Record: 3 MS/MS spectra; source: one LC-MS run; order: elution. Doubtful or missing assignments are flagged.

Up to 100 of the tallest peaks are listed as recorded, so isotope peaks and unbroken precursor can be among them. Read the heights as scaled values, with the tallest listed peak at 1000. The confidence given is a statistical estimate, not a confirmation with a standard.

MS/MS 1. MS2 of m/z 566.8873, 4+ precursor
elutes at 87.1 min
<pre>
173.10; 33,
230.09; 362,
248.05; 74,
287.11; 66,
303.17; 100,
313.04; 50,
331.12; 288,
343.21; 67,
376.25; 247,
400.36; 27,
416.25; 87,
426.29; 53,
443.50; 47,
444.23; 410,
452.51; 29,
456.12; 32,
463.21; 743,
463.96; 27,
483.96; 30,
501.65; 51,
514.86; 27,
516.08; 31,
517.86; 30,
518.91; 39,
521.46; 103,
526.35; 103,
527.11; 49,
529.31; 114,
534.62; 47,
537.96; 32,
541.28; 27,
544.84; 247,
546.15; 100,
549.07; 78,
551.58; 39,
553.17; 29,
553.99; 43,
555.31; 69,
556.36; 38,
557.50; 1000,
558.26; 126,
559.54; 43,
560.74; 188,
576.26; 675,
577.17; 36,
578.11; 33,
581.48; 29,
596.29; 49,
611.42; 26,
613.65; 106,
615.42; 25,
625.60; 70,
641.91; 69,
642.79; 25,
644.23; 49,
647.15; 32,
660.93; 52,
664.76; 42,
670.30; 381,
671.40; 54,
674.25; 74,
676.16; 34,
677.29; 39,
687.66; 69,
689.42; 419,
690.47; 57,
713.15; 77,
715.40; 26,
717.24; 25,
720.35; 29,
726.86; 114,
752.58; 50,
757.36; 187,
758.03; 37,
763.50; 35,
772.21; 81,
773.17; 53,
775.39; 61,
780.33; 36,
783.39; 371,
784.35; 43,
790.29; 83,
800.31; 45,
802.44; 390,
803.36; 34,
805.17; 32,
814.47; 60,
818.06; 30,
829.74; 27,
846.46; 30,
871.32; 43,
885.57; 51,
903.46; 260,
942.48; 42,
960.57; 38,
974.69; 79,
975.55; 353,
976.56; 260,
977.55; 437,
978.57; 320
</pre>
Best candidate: no reliable match
Precursor neutral mass: 2263.520 Da

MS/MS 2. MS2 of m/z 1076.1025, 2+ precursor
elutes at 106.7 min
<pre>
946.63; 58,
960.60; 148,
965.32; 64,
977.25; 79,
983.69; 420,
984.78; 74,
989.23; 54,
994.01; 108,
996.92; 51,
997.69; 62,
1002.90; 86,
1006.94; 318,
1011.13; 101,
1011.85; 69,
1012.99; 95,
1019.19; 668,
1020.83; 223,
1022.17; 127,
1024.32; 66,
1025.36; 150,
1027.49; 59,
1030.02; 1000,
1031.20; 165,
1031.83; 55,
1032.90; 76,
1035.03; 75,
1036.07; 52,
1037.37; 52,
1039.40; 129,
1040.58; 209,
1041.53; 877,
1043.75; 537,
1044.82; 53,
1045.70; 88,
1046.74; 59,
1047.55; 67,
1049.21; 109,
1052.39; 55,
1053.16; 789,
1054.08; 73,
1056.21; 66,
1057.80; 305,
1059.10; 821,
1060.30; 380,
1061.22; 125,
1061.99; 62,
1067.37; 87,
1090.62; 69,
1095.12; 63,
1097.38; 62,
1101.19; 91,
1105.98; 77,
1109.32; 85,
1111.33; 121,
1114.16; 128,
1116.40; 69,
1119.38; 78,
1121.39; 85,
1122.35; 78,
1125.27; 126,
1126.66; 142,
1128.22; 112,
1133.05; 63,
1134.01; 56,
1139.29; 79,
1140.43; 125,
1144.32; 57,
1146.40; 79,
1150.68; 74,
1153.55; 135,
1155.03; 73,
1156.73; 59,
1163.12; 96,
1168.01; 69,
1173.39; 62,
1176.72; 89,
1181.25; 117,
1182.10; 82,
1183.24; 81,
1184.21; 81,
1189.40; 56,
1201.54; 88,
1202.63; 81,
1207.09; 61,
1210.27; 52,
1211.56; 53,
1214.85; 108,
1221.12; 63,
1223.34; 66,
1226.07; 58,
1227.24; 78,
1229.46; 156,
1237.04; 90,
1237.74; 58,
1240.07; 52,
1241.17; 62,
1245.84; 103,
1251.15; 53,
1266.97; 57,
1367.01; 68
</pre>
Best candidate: no confident match
Precursor neutral mass: 2150.190 Da

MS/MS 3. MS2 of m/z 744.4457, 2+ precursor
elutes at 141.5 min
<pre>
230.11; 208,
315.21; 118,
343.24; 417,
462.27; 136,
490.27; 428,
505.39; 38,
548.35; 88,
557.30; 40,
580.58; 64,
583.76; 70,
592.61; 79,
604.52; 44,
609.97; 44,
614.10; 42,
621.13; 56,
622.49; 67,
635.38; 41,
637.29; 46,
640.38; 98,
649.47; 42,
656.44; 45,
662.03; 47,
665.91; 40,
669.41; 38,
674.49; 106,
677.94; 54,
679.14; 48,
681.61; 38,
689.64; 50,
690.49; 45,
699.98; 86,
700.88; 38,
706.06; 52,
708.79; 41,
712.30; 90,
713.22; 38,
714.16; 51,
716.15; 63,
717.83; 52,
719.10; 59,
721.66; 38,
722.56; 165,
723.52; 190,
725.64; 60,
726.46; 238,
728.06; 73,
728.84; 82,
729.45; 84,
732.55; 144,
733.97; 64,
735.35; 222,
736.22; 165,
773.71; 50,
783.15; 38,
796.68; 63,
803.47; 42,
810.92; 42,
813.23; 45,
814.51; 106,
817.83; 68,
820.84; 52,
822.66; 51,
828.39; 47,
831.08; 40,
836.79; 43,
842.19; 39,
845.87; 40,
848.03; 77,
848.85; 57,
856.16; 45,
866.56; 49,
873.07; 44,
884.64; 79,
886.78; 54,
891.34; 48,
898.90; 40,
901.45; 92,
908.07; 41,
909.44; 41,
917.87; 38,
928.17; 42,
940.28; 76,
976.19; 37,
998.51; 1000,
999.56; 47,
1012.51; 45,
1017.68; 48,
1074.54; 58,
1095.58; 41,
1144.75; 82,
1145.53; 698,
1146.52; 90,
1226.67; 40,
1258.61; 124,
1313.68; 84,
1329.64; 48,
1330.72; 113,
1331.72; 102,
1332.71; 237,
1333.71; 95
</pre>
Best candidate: [TMT6plex]-LFPSPLQTLSR
Probability correct: 0.95
PTMs: a TMT 6/10/11-plex tag on the N-terminus; Monoisotopic mass: 1486.8711 Da; Precursor error: +3.9 ppm; Source protein: Adenylate cyclase type 5 (ADCY5, O95622); Precursor neutral mass: 1486.877 Da
Assignments:
814.51 → y7
901.45 → y8
998.51 → y9
1145.53 → y10
343.24 → b1
490.27 → b2
674.49 → b4
1012.51 → b7
1226.67 → b9
1313.68 → b10
656.44 → b4-H2O
866.56 → b6-H2O
1095.58 → b8-H2O
315.21 → a1
462.27 → a2
735.35 → precursor-H2O^2
999.56 → y9 13C
1146.52 → y10 13C

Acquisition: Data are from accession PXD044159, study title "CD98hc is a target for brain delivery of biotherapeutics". The analysed material came from Homo sapiens. Brain capillaries lysed in DDM buffer, sonicated, reduced/alkylated, TCA-precipitated, LysC/trypsin digested, TMT 10-plex labelled, pooled, high-pH reversed-phase fractionated into 8 fractions; LC-MS2/MS3 on Orbitrap Fusion. The proteins had been digested by trypsin. How were the spectra acquired? On Orbitrap Fusion, using CID. Fragment tolerance: 0.5 m/z.